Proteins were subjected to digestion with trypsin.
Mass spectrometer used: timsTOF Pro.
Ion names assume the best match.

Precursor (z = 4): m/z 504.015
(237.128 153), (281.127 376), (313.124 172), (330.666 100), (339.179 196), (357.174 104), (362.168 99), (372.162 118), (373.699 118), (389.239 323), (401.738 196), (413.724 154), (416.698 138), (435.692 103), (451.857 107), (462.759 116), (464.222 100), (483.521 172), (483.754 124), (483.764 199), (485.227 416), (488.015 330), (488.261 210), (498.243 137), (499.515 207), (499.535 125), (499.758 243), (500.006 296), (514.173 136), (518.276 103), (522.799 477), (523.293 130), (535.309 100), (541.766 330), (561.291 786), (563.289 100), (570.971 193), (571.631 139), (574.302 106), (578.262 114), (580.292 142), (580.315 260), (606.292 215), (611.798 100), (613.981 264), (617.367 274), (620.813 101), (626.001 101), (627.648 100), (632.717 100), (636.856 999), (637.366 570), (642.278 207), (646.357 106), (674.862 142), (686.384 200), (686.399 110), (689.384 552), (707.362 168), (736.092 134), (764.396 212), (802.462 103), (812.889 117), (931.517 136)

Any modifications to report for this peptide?
Yes, oxidation on M3.

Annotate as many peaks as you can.
y3 389.24
y5 561.29
y6 689.38
y7 802.46
y7^2 401.74
y8 931.52
y9^2 522.80
y10^2 580.32
y11^2 636.86
y12^2 686.38
y16^3 626.00
b4 514.17
b5 642.28
b8^2 485.23
b9^2 541.77
b10^2 606.29
b14^2 812.89
b5-NH3^2 313.12
b6-H2O^2 362.17
precursor-CH4SO^4 488.02
precursor-H2O^4 499.52
precursor-NH3^4 499.76
precursor-CH4SO^4 13C 488.26
precursor-NH3^4 13C 500.01

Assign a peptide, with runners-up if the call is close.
{"HDM(ox)NKVLDLELKGDIEK": "confident, 99%"}

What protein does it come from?
Annexin A1 (ANXA1, P46193), residues 246 to 262; the same sequence is also encoded elsewhere (other genes: 1).

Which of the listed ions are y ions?
y3, y5, y6, y7, y8, y9, y10, y11, y12 and y16.

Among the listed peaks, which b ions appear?
b4, b5, b8, b9, b10 and b14.

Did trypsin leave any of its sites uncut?
missed=2; after K5 and K12.